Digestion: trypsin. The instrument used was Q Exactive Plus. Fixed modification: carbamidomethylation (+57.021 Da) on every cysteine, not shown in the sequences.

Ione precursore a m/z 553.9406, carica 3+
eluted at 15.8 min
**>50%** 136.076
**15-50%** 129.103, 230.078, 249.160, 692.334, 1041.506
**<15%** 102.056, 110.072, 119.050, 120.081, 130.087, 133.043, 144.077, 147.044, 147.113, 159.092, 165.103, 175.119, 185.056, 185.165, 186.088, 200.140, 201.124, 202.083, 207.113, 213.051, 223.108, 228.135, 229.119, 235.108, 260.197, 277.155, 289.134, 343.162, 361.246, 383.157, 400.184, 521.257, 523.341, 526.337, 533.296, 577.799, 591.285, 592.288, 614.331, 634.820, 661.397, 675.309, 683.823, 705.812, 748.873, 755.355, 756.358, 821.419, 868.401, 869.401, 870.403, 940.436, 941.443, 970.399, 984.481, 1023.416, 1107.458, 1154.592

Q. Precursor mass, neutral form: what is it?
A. A neutral mass of 1658.800 Da follows from (m/z − 1.00728) × 3.

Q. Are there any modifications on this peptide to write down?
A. The answer is no.

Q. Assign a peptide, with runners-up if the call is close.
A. YIDNLGYCKGDTIK
Assignment confidence: very high, 99%

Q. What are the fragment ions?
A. 147.113: y1 | 260.197: y2 | 361.246: y3 | 533.296: y5 | 821.419: y7 | 984.481: y8 | 1041.506: y9 | 521.257: y9++ | 1154.592: y10 | 577.799: y10++ | 634.820: y11++ | 692.334: y12++ | 748.873: y13++ | 277.155: b2 | 129.103: y1-H2O | 130.087: y1-NH3 | 683.823: y12-NH3++ | 249.160: a2 | 200.140: int NL-CO | 201.124: int ID-CO | 202.083: int DN-CO | 228.135: int NL | 229.119: int ID | 230.078: int DN | 289.134: int CK | 343.162: int IDN | 400.184: int DNLG | 133.043: imm C(cam) | 136.076: imm Y

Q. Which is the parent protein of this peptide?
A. Plasmodium RESA N-terminal domain-containing protein (PF3D7_0424600, Q8IFM0), residues 180 to 193.

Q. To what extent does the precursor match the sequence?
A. Calculation gives m/z 553.9397, hence an error of +1.5 ppm.

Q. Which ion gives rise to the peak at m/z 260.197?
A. Ion: y2. m/z: 260.197. Corresponds to the last 2 residues (IK), charge 1+.

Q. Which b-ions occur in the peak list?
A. b2.